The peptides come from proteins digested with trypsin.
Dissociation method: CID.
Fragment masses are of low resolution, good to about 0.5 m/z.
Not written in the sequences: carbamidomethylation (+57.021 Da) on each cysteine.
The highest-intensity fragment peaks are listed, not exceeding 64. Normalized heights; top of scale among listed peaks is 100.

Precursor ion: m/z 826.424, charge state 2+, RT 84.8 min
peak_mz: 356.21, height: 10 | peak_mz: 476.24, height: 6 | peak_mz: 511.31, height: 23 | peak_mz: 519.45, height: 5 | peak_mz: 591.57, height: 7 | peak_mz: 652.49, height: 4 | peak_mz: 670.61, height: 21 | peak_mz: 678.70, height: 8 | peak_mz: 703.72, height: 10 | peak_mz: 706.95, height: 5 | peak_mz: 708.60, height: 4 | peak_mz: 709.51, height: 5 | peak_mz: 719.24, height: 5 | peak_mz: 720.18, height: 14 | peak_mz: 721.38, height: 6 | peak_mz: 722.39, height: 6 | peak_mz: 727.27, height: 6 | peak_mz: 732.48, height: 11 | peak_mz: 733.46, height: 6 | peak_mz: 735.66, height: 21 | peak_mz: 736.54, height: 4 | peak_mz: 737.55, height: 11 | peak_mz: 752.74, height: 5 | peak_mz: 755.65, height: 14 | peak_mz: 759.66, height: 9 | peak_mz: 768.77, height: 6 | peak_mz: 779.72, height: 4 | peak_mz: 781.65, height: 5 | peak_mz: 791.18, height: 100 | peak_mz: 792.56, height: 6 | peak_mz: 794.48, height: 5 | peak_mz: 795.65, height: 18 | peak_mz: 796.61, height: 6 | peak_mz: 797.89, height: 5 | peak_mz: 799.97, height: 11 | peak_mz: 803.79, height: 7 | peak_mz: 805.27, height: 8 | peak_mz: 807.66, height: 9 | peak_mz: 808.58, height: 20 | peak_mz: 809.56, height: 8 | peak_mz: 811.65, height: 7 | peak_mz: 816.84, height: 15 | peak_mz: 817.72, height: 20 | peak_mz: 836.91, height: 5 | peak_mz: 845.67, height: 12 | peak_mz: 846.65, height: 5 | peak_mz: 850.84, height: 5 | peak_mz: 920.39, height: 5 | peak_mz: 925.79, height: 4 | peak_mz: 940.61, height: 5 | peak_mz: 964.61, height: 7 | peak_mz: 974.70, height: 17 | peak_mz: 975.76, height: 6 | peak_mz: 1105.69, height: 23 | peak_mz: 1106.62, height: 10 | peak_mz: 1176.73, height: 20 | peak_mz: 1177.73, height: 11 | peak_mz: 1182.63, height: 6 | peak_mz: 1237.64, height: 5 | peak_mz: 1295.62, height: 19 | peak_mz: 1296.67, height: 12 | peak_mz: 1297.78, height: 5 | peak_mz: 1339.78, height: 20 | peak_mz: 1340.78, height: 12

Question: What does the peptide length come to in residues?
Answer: The peptide is 15 residues long.

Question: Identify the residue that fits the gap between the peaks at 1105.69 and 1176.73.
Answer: The match is alanine (A): gap 71.04, residue mass 71.04.

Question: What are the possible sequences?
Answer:
#1 AAAVYAMEINVEKDK - 99%

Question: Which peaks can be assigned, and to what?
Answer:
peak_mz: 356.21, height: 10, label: unassigned | peak_mz: 476.24, height: 6, label: b_5 | peak_mz: 511.31, height: 23, label: unassigned | peak_mz: 519.45, height: 5, label: unassigned | peak_mz: 591.57, height: 7, label: unassigned | peak_mz: 652.49, height: 4, label: unassigned | peak_mz: 670.61, height: 21, label: y_11²⁺ | peak_mz: 678.70, height: 8, label: unassigned | peak_mz: 703.72, height: 10, label: unassigned | peak_mz: 706.95, height: 5, label: unassigned | peak_mz: 708.60, height: 4, label: unassigned | peak_mz: 709.51, height: 5, label: unassigned | peak_mz: 719.24, height: 5, label: unassigned | peak_mz: 720.18, height: 14, label: y_12²⁺ | peak_mz: 721.38, height: 6, label: unassigned | peak_mz: 722.39, height: 6, label: unassigned | peak_mz: 727.27, height: 6, label: unassigned | peak_mz: 732.48, height: 11, label: y_6 | peak_mz: 733.46, height: 6, label: y_6 iso1 | peak_mz: 735.66, height: 21, label: unassigned | peak_mz: 736.54, height: 4, label: unassigned | peak_mz: 737.55, height: 11, label: unassigned | peak_mz: 752.74, height: 5, label: unassigned | peak_mz: 755.65, height: 14, label: y_13²⁺ | peak_mz: 759.66, height: 9, label: unassigned | peak_mz: 768.77, height: 6, label: unassigned | peak_mz: 779.72, height: 4, label: unassigned | peak_mz: 781.65, height: 5, label: unassigned | peak_mz: 791.18, height: 100, label: y_14²⁺ | peak_mz: 792.56, height: 6, label: unassigned | peak_mz: 794.48, height: 5, label: unassigned | peak_mz: 795.65, height: 18, label: unassigned | peak_mz: 796.61, height: 6, label: unassigned | peak_mz: 797.89, height: 5, label: unassigned | peak_mz: 799.97, height: 11, label: unassigned | peak_mz: 803.79, height: 7, label: unassigned | peak_mz: 805.27, height: 8, label: unassigned | peak_mz: 807.66, height: 9, label: unassigned | peak_mz: 808.58, height: 20, label: unassigned | peak_mz: 809.56, height: 8, label: unassigned | peak_mz: 811.65, height: 7, label: unassigned | peak_mz: 816.84, height: 15, label: unassigned | peak_mz: 817.72, height: 20, label: precursor-H2O²⁺ | peak_mz: 836.91, height: 5, label: unassigned | peak_mz: 845.67, height: 12, label: y_7 | peak_mz: 846.65, height: 5, label: y_7 iso1 | peak_mz: 850.84, height: 5, label: unassigned | peak_mz: 920.39, height: 5, label: unassigned | peak_mz: 925.79, height: 4, label: unassigned | peak_mz: 940.61, height: 5, label: unassigned | peak_mz: 964.61, height: 7, label: unassigned | peak_mz: 974.70, height: 17, label: y_8 | peak_mz: 975.76, height: 6, label: y_8 iso1 | peak_mz: 1105.69, height: 23, label: y_9 | peak_mz: 1106.62, height: 10, label: y_9 iso1 | peak_mz: 1176.73, height: 20, label: y_10 | peak_mz: 1177.73, height: 11, label: y_10 iso1 | peak_mz: 1182.63, height: 6, label: unassigned | peak_mz: 1237.64, height: 5, label: unassigned | peak_mz: 1295.62, height: 19, label: unassigned | peak_mz: 1296.67, height: 12, label: unassigned | peak_mz: 1297.78, height: 5, label: unassigned | peak_mz: 1339.78, height: 20, label: y_11 | peak_mz: 1340.78, height: 12, label: y_11 iso1

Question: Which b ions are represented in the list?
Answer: b5.